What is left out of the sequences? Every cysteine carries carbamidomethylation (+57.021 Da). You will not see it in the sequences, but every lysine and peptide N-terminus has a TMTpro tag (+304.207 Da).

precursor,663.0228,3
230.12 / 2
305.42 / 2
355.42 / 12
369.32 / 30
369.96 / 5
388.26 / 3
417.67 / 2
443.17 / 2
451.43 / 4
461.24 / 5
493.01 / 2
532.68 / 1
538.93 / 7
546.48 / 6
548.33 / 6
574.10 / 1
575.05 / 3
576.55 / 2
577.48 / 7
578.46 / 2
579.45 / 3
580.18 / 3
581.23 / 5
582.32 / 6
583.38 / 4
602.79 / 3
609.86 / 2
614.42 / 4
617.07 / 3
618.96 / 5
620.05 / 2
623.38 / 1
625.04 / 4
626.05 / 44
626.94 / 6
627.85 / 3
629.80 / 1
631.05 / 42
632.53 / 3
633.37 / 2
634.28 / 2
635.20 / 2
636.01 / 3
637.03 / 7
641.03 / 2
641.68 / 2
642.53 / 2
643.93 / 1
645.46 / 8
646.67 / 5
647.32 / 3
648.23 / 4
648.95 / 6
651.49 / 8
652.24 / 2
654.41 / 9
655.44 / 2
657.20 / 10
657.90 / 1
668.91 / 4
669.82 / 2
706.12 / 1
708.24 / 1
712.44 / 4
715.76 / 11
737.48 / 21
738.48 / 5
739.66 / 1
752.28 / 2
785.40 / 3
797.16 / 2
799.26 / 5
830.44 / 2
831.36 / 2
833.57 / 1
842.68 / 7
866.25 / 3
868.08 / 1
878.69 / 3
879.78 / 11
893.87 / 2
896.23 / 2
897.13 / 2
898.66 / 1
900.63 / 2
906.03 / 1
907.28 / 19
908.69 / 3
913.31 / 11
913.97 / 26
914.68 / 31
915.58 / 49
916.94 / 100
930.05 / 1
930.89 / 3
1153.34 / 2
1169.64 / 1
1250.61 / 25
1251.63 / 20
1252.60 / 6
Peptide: KPPCGSTPYSER [0.99]
Mods: only the fixed ones
Mass error: -1.2 ppm
Intensity explained: 32%
Backbone bonds with an ion: 5 of 11
Source protein: Zinc finger protein 185 (ZNF185, O15231)
Protein positions: 612-623
Residues whose order the peaks leave open: P3-T7, P8-S10
Peak labels: y5 at 651.49, y10^2 at 577.48, y11 at 1250.61, y11^2 at 626.05, b1 at 737.48, b1^2 at 369.32, b7^2 at 668.91, b10^2 at 842.68, b11^2 at 907.28, b3-NH3 at 914.68, parent-H2O^3 at 657.20, b1 M+1 at 738.48, y11 M+1 at 1251.63

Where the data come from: The analysed material came from Homo sapiens. The sample: material: cultured cells; health: pancreatic ductal adenocarcinoma (KRAS mutant); extract: total peptides (global proteome); multiplexed conditions: SCH772984 1 uM vs vehicle (DMSO), 1 h and 24 h; fraction: 8. Protease used: trypsin. Peptides were fragmented with CID and the spectra were recorded on Orbitrap Fusion Lumos. Fragment m/z values are accurate only to about 0.5.